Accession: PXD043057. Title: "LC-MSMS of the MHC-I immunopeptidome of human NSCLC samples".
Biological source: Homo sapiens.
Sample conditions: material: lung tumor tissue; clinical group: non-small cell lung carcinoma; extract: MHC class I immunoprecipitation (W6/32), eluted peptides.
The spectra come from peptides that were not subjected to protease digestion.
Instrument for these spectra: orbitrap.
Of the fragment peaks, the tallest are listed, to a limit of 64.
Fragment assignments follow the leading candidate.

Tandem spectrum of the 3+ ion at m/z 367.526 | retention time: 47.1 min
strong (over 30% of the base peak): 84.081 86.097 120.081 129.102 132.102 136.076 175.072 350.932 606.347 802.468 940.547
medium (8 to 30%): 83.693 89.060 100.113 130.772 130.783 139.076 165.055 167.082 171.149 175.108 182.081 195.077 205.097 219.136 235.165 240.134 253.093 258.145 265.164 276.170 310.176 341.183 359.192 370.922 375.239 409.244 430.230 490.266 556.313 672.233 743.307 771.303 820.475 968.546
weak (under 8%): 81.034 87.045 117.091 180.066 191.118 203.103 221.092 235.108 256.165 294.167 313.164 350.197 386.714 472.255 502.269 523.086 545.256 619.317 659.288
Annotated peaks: {"84.081": "immonium K-NH3", "120.081": "immonium F", "136.076": "immonium Y", "182.081": "y1", "240.134": "b2-H2O", "258.145": "b2", "341.183": "b3-H2O", "359.192": "b3", "375.239": "FKV internal", "409.244": "y3", "430.230": "b4", "490.266": "DFKV internal", "545.256": "b5", "556.313": "y4"}
Proposed peptide: KETADFKVY
Assignment confidence: firm, 99%
Mods: none
Calculated mass: 1099.5550 Da
Share of listed intensity explained: 26%
Organism: Homo sapiens
Measured neutral mass: 1099.556 Da